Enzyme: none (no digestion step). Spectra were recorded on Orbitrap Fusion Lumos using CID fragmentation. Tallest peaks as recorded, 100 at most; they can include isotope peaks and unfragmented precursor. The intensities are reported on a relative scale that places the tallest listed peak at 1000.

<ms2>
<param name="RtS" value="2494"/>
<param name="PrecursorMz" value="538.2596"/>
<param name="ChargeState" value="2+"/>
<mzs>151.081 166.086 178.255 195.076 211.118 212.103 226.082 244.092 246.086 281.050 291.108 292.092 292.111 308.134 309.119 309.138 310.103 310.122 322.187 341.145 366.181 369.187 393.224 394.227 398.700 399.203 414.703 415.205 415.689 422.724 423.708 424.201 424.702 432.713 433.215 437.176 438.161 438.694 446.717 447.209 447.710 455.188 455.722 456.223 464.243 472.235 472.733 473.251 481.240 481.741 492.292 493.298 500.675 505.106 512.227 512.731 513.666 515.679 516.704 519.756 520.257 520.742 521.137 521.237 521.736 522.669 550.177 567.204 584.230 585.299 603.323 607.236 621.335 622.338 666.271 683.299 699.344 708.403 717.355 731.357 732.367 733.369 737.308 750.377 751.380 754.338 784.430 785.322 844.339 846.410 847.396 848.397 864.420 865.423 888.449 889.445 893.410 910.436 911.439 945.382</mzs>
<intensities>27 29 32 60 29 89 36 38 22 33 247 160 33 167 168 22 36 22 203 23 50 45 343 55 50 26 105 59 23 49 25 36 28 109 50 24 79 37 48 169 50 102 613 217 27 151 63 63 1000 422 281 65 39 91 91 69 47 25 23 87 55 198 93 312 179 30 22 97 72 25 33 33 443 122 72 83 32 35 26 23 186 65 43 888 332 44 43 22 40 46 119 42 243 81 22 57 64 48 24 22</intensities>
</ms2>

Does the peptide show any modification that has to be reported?
No modification to report.

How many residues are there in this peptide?
It contains 9 residues.

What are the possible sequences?
  NPNEEVARF, probability 99%

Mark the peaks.
166.09 y1, 322.19 y2, 393.22 y3, 492.29 y4, 621.34 y5, 750.38 y6, 864.42 y7, 432.71 y7²⁺, 481.24 y8²⁺, 212.10 b2, 455.19 b4, 584.23 b5, 683.30 b6, 754.34 b7, 910.44 b8, 455.72 b8²⁺, 603.32 y5-H2O, 732.37 y6-H2O, 846.41 y7-H2O, 847.40 y7-NH3, 423.71 y7-H2O²⁺, 424.20 y7-NH3²⁺, 472.24 y8-H2O²⁺, 195.08 b2-NH3, 308.13 b3-H2O, 309.12 b3-NH3, 437.18 b4-H2O, 438.16 b4-NH3, 567.20 b5-NH3, 666.27 b6-NH3, 737.31 b7-NH3, 893.41 b8-NH3, 446.72 b8-H2O²⁺, 447.21 b8-NH3²⁺, 226.08 internal-NE-H2O, 244.09 internal-NE, 341.15 internal-PNE, 309.14 b3-H2O isotope, 310.12 b3-NH3 isotope, 394.23 y3 isotope, 424.70 y7-NH3²⁺ isotope, 433.22 y7²⁺ isotope, 447.71 b8-NH3²⁺ isotope, 456.22 b8²⁺ isotope, 472.73 y8-H2O²⁺ isotope, 481.74 y8²⁺ isotope, 493.30 y4 isotope, 622.34 y5 isotope, 733.37 y6-H2O isotope, 751.38 y6 isotope, 848.40 y7-NH3 isotope, 865.42 y7 isotope, 911.44 b8 isotope